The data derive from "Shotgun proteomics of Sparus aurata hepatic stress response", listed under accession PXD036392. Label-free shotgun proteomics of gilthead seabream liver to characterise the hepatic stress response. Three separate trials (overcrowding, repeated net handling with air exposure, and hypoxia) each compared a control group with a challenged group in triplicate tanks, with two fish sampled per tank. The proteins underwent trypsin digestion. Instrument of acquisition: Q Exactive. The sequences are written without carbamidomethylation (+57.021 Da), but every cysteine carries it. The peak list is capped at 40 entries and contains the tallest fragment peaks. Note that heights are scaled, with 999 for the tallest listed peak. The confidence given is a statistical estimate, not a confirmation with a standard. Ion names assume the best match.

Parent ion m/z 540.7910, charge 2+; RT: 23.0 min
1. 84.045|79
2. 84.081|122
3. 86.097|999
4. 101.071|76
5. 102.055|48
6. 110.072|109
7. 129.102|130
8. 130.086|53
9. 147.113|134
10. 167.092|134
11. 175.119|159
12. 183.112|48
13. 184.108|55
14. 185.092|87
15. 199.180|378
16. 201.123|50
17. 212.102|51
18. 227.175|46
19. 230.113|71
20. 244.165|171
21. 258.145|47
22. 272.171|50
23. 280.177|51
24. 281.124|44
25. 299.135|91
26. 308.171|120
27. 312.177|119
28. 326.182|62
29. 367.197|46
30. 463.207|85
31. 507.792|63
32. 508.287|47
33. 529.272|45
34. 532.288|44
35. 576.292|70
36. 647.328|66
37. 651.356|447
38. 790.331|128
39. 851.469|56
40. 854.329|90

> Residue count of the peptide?
9 residues in total.

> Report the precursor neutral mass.
Subtract 1.00728 from the m/z and multiply the result by 2: 1079.567 Da.

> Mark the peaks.
175.119 [y1]; 312.177 [y2]; 651.356 [y5]; 326.182 [y5²⁺]; 851.469 [y7]; 230.113 [b2]; 212.102 [b2-H2O]; 299.135 [b3-H2O]; 101.071 [a1]; 183.112 [internal-SI-H2O]; 201.123 [internal-SI]; 84.045 [imm E-H2O]; 86.097 [imm L/I]; 102.055 [imm E]; 110.072 [imm H]

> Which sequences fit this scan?
QTSIPIEHR (0.90)

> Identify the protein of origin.
Sulfotransferase (LOC115584909, A0A671VKS3), residues 52 to 60.

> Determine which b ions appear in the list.
b2.